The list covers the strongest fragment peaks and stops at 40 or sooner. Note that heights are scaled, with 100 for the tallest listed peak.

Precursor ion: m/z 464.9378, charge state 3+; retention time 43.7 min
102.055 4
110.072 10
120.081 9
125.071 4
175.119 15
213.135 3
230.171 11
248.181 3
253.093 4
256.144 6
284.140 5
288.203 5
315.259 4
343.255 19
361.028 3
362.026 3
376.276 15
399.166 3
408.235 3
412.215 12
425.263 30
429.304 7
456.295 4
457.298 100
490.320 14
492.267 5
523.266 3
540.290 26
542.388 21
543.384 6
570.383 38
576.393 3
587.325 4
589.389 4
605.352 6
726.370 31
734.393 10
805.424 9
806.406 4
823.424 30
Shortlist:
1. [+229.1629]-LNIPWDHIR: 99%
Theoretical neutral mass: 1391.7877 Da
Intensity explained: 78%
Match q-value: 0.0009
Neutral mass: 1391.792 Da
Explained peaks:
110.07 → imm H
175.12 → y1
213.14 → y3²⁺
230.17 → intact tag
253.09 → DH internal
256.14 → PW-CO internal
284.14 → PW internal
288.20 → y2
315.26 → a1
343.26 → b1
399.17 → PWD internal
408.24 → y3-NH3
412.22 → y6²⁺
425.26 → y3
429.30 → a2
457.30 → b2
523.27 → y4-NH3
540.29 → y4
542.39 → a3
570.38 → b3
726.37 → y5
823.42 → y6

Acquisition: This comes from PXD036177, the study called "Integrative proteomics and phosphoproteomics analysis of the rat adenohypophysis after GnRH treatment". This one is from Rattus norvegicus. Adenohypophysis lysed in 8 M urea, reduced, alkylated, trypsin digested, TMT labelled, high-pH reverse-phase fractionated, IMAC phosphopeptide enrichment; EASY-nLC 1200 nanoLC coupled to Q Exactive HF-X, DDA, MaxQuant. Sample conditions: material: adenohypophysis; multiplexed conditions: negative control and GnRH (gonadorelin) treated. Peptides were generated by digestion with trypsin. Fragmentation by HCD.